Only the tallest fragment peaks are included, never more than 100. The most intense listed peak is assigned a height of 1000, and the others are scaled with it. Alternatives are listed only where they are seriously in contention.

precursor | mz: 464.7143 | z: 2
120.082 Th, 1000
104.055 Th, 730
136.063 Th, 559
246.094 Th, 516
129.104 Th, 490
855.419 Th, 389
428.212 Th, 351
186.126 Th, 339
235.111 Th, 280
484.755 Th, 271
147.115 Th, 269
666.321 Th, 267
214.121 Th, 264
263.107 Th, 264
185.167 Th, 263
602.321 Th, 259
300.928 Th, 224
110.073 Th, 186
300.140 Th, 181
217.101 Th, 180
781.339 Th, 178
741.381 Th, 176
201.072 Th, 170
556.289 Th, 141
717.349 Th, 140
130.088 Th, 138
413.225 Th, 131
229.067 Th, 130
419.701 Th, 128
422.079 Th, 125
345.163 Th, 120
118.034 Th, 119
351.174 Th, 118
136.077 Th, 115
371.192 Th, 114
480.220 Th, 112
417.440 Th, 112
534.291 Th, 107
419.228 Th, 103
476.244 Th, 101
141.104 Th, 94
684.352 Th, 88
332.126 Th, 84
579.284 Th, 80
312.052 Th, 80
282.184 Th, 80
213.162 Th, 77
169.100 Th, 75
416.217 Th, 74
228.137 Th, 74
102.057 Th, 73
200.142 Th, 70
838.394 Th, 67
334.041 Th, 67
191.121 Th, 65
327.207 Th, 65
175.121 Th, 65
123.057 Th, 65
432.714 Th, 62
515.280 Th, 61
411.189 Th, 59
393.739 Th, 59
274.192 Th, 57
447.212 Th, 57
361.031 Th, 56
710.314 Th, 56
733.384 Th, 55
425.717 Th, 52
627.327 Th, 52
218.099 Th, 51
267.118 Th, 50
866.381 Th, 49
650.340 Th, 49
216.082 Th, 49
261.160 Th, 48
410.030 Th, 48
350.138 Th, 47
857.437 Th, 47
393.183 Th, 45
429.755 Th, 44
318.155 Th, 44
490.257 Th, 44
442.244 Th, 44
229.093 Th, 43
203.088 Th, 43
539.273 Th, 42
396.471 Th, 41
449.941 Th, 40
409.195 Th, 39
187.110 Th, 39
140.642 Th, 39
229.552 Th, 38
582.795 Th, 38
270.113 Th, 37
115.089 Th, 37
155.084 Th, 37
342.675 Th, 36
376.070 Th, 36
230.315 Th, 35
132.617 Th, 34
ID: FDSVEGM(+15.99)K (prob. 99%)
Modified residues: oxidation on M7
Formula: C39H61N9O15S
Precursor mass error: +14.3 ppm
Backbone bonds with an ion: 6 of 7
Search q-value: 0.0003
Neutral mass: 927.414 Da
Labelled peaks: y1 (147.115); y3 (351.174); y4 (480.220); y5 (579.284); y6 (666.321); y7 (781.339); b2 (263.107); b3 (350.138); y1-H2O (129.104); y1-NH3 (130.088); y4-CH4SO (416.217); y6-CH4SO (602.321); y7-CH4SO (717.349); b3-H2O (332.126); a2 (235.111); p-CH4SO 2+ (432.714); imm E (102.057); imm M (104.055); imm F (120.082)

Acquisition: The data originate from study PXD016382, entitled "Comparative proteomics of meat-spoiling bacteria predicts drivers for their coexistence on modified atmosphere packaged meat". Recorded for this sample: material: bacterial cells; medium: meat simulation medium; time: exponential growth phase. The digesting enzyme was trypsin. Instrument and fragmentation method: Q Exactive HF-X, HCD.